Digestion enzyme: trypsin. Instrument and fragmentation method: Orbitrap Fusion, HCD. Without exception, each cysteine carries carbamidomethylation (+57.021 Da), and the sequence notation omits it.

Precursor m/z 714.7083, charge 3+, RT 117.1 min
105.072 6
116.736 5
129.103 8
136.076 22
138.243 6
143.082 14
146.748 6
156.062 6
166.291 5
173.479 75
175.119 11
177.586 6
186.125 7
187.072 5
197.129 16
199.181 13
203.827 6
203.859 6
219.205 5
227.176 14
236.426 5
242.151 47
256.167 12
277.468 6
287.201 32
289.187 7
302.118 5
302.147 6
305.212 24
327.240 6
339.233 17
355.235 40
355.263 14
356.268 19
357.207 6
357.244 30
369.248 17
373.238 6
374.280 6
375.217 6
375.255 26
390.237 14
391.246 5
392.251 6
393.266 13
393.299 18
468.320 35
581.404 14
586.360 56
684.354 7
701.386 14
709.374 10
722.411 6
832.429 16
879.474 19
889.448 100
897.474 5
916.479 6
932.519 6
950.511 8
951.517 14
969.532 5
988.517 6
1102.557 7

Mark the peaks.
129.103 -> y1-H2O, 143.082 -> b2, 187.072 -> int GE, 197.129 -> int PV, 199.181 -> int IL-CO, 227.176 -> int IL, 242.151 -> b3, 289.187 -> y3, 327.240 -> a4, 355.235 -> b4, 390.237 -> y4, 468.320 -> b5, 581.404 -> b6, 586.360 -> y6, 684.354 -> y7-NH3, 701.386 -> y7, 832.429 -> y8, 889.448 -> y9, 951.517 -> b10-H2O, 969.532 -> b10, 988.517 -> y10, 1102.557 -> y11

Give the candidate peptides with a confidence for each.
AAVILISDGEANVGMDPVTAAK, 99%

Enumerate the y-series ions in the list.
y3, y4, y6, y7, y8, y9, y10 and y11.

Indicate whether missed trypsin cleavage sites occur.
None present.

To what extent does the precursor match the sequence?
Calculated m/z 714.7085 implies an error of -0.3 ppm.